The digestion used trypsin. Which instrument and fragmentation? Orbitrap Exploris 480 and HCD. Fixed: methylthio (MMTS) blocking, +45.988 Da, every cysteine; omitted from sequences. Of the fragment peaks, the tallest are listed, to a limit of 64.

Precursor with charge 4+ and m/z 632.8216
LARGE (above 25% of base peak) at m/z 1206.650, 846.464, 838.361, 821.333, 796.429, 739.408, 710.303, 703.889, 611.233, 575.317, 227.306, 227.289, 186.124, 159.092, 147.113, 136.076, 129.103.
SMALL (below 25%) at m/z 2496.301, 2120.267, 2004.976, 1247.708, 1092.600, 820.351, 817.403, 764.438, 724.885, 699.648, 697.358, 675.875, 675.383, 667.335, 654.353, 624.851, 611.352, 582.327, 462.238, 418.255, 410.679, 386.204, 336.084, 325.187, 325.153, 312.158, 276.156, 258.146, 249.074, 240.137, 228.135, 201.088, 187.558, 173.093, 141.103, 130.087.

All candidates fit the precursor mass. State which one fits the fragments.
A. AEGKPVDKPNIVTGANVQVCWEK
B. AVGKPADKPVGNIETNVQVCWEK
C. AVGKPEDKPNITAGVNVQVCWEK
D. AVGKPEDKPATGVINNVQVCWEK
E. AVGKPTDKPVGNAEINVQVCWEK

A, peptide AEGKPVDKPNIVTGANVQVCWEK. Looking at matched b and y ions, we get 16 for A, 11 for B, 12 for C, 11 for D and 9 for E.

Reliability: 99%
Assignments:
ion	m/z
y_5	710.303
internal-GK	186.124
y_4	611.233
y_1-H2O	129.103
y_6	838.361
b_16²⁺	796.429
y_6-NH3	821.333
imm(W)	159.092
b_14²⁺	703.889
b_15²⁺	739.408
b_11²⁺	575.317
y_1	147.113
y_6-H2O	820.351
y_1-NH3	130.087
y_6-H2O²⁺	410.679
y_2-H2O	258.146
b_7	697.358
y_2	276.156
y_3	462.238
b_12²⁺	624.851
b_6	582.327
internal-NI	228.135
a_2	173.093
b_2	201.088
b_4	386.204
internal-PNI	325.187
internal-VC	249.074
internal-CW	336.084
b_13²⁺	675.383
internal-PVD	312.158